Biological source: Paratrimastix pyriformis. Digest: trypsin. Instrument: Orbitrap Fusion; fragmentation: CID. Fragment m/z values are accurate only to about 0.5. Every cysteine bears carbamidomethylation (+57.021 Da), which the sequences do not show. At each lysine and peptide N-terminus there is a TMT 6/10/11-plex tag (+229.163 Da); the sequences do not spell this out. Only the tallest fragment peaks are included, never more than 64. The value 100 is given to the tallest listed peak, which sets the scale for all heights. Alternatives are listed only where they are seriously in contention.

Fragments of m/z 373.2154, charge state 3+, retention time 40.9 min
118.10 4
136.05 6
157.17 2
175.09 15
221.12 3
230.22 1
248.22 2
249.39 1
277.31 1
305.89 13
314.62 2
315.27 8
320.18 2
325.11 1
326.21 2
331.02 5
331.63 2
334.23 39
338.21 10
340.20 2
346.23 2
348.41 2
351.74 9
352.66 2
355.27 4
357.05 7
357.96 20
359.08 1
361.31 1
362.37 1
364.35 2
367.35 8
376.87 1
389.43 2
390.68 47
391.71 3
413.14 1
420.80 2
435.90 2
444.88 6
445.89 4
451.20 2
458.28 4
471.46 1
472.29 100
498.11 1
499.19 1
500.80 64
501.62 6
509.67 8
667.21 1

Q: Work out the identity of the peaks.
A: 118.10 y1 +V | 175.09 y2 +G | 338.21 y3 +Y | 451.20 y4 +I | 334.23 b4++ | 390.68 b5++ +I | 472.29 b6++ +Y | 500.80 b7++ +G | 320.18 y3-H2O | 357.96 y7-H2O++ | 136.05 imm. Y

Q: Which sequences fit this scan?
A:
  RGSHIYGV, 95%

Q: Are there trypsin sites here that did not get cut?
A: Total missed: 1 (after R1).

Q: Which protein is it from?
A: Ribosomal protein L36A (PAPYR_417, A0ABQ8UYG6), residues 220 to 227.

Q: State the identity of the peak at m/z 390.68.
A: Peak at m/z 390.68, assigned b5++: the first 5 residues (RGSHI), charge 2+.